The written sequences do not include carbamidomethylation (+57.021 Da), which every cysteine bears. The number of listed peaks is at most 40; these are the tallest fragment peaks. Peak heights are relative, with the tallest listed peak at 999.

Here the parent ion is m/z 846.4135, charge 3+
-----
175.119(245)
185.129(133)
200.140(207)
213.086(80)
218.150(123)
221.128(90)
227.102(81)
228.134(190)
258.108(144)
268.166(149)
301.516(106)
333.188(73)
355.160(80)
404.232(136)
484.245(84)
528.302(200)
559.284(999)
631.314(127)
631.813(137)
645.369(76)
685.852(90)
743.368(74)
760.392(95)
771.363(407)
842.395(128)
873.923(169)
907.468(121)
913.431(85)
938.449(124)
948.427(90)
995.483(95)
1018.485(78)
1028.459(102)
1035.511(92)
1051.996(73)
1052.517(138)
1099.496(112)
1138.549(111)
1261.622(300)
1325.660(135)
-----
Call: GPIGLAGVMGGANTEIADAAPDPETGR (strong)
Mods: none
Intensity explained: 52%
Observed mass: 2536.219 Da
Order not shown by the fragments: G1-I3, G4-E15, P21-D22, P23-E24, T25-G26
Interpreted peaks:
-----
175.119(245) (y1)
185.129(133) (internal-LA)
200.140(207) (unknown)
213.086(80) (internal-PD)
218.150(123) (unknown)
221.128(90) (unknown)
227.102(81) (internal-PE)
228.134(190) (internal-AGV)
258.108(144) (internal-ADA)
268.166(149) (b3)
301.516(106) (unknown)
333.188(73) (y3)
355.160(80) (internal-DAAP)
404.232(136) (unknown)
484.245(84) (unknown)
528.302(200) (unknown)
559.284(999) (y5)
631.314(127) (unknown)
631.813(137) (unknown)
645.369(76) (unknown)
685.852(90) (unknown)
743.368(74) (unknown)
760.392(95) (unknown)
771.363(407) (y7)
842.395(128) (y8)
873.923(169) (unknown)
907.468(121) (unknown)
913.431(85) (y9)
938.449(124) (unknown)
948.427(90) (unknown)
995.483(95) (unknown)
1018.485(78) (unknown)
1028.459(102) (y10)
1035.511(92) (unknown)
1051.996(73) (unknown)
1052.517(138) (unknown)
1099.496(112) (y11)
1138.549(111) (unknown)
1261.622(300) (unknown)
1325.660(135) (b15)
-----

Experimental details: Origin (species): Streptomyces peucetius subsp. caesius. Peptides were generated by digestion with trypsin. Peptides were fragmented with HCD and the spectra were recorded on Q Exactive HF.